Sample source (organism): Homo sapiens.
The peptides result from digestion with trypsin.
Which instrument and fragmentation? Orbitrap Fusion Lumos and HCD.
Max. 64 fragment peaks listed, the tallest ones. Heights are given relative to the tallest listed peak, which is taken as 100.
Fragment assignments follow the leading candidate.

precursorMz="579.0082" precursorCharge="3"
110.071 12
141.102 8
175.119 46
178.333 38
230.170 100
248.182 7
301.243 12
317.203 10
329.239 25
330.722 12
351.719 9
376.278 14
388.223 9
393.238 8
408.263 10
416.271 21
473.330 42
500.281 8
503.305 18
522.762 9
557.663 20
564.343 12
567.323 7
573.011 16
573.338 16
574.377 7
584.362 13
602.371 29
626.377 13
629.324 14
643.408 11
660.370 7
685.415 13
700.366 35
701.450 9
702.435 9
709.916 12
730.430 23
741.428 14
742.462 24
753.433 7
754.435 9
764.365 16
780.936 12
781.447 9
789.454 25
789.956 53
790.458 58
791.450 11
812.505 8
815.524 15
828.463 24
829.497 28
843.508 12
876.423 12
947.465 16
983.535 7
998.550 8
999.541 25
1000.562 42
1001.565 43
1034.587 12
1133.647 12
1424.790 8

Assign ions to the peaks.
| m/z | ion |
|---|---|
| 175.119 | y(1) +R |
| 330.722 | y(3)^2 +QK[TMT6plex] |
| 1034.587 | y(7) |
| 1133.647 | y(8) +V |
| 567.323 | y(8)^2 |
| 660.370 | y(10)^2 +SV |
| 709.916 | y(11)^2 +V |
| 317.203 | b(1) +[TMT6plex]-S |
| 416.271 | b(2) +V |
| 503.305 | b(3) +S |
| 602.371 | b(4) +V |
| 701.450 | b(5) +V |
| 643.408 | y(3)-NH3 |
| 584.362 | b(4)-H2O |
| 574.377 | a(4) |
| 573.011 | p-H2O^3 |
| 573.338 | p-NH3^3 |
| 230.170 | tag ion |

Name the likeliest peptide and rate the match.
[TMT6plex]-SVSVVTGSEQK[TMT6plex]R (confidence 99%)